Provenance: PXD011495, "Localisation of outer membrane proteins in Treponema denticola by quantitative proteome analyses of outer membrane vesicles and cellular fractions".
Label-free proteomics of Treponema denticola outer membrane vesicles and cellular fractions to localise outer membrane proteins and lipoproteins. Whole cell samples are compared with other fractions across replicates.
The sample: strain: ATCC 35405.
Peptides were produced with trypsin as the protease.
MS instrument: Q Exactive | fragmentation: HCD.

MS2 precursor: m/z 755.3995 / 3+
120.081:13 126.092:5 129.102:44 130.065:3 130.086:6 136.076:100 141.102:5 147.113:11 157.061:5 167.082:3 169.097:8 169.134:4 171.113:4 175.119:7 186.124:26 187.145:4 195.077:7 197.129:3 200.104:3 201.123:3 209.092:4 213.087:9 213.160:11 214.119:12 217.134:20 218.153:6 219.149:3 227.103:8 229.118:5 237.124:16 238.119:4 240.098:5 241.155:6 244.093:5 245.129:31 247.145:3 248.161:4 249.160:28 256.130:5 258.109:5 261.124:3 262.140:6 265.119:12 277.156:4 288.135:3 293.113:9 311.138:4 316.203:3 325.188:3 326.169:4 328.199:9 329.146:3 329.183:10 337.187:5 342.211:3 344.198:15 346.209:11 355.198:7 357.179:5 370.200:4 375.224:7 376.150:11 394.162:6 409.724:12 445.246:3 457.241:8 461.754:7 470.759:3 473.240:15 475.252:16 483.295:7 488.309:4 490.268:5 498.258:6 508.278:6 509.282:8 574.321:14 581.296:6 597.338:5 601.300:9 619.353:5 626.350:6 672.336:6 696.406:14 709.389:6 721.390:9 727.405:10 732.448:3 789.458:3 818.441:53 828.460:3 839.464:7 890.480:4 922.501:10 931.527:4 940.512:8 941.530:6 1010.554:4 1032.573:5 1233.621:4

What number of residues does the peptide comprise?
Residue count: 20.

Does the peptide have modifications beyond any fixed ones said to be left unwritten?
Yes, the following: methylation on E8.

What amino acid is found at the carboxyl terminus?
The residue is lysine (K).

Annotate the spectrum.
[(147.113, "y1"), (218.153, "y2"), (346.209, "y3"), (475.252, "y4"), (574.321, "y5"), (721.390, "y6"), (818.441, "y7"), (409.724, "y7++"), (931.527, "y8"), (1032.573, "y9"), (214.119, "b2"), (342.211, "b3"), (597.338, "b6"), (696.406, "b7"), (839.464, "b8"), (940.512, "b9"), (470.759, "b9++"), (129.102, "y1-H2O"), (130.086, "y1-NH3"), (201.123, "y2-NH3"), (328.199, "y3-H2O"), (329.183, "y3-NH3"), (457.241, "y4-H2O"), (508.278, "y9-NH3++"), (325.188, "b3-NH3"), (247.145, "b5-NH3++"), (922.501, "b9-H2O"), (461.754, "b9-H2O++"), (186.124, "a2"), (141.102, "internal PA-CO"), (169.097, "internal PA"), (200.104, "internal QA"), (217.134, "internal PF-CO"), (229.118, "internal VE"), (237.124, "internal TY-CO"), (238.119, "internal PAS-H2O"), (240.098, "internal EQ-H2O"), (245.129, "internal PF"), (256.130, "internal PAS"), (258.109, "internal EQ"), (265.119, "internal TY"), (293.113, "internal YE"), (311.138, "internal EQA-H2O"), (329.146, "internal EQA"), (344.198, "internal PFV"), (355.198, "internal PASV"), (357.179, "internal VEQ"), (376.150, "internal TYE-H2O"), (394.162, "internal TYE"), (473.240, "internal PFVE"), (498.258, "internal PASVE[+14.0157]"), (601.300, "internal PFVEQ"), (672.336, "internal PFVEQA"), (120.081, "imm(F)"), (136.076, "imm(Y)")]

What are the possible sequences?
NVKPASVE[+14.0157]TYETLPFVEQAK (highly likely)